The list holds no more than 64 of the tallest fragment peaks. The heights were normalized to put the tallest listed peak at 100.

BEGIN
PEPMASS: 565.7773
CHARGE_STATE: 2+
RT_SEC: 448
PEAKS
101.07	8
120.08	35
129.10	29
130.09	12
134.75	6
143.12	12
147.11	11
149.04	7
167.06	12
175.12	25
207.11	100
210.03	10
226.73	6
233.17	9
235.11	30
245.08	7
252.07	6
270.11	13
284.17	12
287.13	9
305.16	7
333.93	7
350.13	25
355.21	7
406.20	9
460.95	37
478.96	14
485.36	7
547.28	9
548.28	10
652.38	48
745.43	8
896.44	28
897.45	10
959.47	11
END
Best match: SFDEPTVAHK [high, 99%]
Molecular formula: C50H75N13O17
Calculated mass: 1129.5404 Da
Matched intensity: 58%
Backbone bonds with an ion: 6 of 9
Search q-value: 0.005
Order taken from the database: S1-F2, P5-V7
Fragment ions:
207.11	a2
652.38	y6
120.08	imm(F)
235.11	b2
129.10	y1-H2O
896.44	y8
350.13	b3
130.09	y1-NH3
284.17	y2
147.11	y1
355.21	y3
245.08	int. DE

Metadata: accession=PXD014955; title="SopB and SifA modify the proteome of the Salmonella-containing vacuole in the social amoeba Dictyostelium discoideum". The study covers Dictyostelium discoideum and Salmonella enterica subsp. enterica serovar Typhimurium str. 14028S. The sample: fraction: gel slice 5. Protein cleavage by trypsin. Fragmentation: HCD; instrument: Q Exactive.